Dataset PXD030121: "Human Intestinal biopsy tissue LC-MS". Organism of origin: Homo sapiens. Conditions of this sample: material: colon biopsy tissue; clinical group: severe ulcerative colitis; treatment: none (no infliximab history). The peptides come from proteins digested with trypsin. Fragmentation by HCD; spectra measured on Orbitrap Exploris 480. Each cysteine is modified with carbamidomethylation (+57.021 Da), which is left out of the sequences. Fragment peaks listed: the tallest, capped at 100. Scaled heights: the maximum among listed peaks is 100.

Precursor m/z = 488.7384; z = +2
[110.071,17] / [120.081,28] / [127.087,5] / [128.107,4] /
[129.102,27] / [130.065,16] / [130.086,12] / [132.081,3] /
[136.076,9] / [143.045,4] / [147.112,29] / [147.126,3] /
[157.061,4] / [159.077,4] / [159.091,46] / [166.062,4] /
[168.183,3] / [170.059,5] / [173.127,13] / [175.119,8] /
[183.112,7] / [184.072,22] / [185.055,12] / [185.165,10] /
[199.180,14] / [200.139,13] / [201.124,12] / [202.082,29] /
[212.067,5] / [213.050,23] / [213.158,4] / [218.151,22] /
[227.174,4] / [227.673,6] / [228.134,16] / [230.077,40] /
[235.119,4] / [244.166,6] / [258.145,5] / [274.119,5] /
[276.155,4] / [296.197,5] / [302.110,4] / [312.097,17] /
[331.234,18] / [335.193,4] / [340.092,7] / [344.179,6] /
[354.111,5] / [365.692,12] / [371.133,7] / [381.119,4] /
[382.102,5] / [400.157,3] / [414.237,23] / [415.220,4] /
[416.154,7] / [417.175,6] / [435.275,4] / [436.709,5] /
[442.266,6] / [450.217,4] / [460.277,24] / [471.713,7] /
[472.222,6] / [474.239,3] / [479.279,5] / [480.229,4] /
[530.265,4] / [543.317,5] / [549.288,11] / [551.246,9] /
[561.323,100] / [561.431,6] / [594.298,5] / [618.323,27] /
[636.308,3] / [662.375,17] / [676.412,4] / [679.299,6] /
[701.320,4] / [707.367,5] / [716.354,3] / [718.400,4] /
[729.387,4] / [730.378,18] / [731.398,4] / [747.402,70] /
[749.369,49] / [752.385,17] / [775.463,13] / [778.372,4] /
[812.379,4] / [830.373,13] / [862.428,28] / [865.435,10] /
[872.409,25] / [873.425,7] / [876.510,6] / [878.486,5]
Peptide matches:
  NDWTELAK [0.99]
Bonds covered: 7 of 7
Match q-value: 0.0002
Protein: Dihydropyrimidine dehydrogenase [NADP(+)] (DPYD, Q12882)
Organism: Homo sapiens
Neutral mass: 975.462 Da
Residues whose order the peaks leave open: none
What each peak is:
* 129.102 = y1-H2O
* 130.086 = y1-NH3
* 147.112 = y1
* 159.091 = immonium W
* 200.139 = y2-H2O
* 201.124 = y2-NH3
* 202.082 = a2
* 212.067 = b2-H2O
* 213.050 = b2-NH3
* 218.151 = y2
* 230.077 = b2
* 274.119 = internal-DW-CO
* 302.110 = internal-DW
* 331.234 = y3
* 344.179 = internal-TEL
* 365.692 = y6-NH3(2+)
* 415.220 = internal-TELA
* 416.154 = b3
* 417.175 = internal-WTE
* 442.266 = y4-H2O
* 460.277 = y4
* 480.229 = parent-NH3(2+)
* 543.317 = y5-H2O
* 561.323 = y5
* 729.387 = y6-H2O
* 730.378 = y6-NH3
* 747.402 = y6
* 830.373 = b7
* 862.428 = y7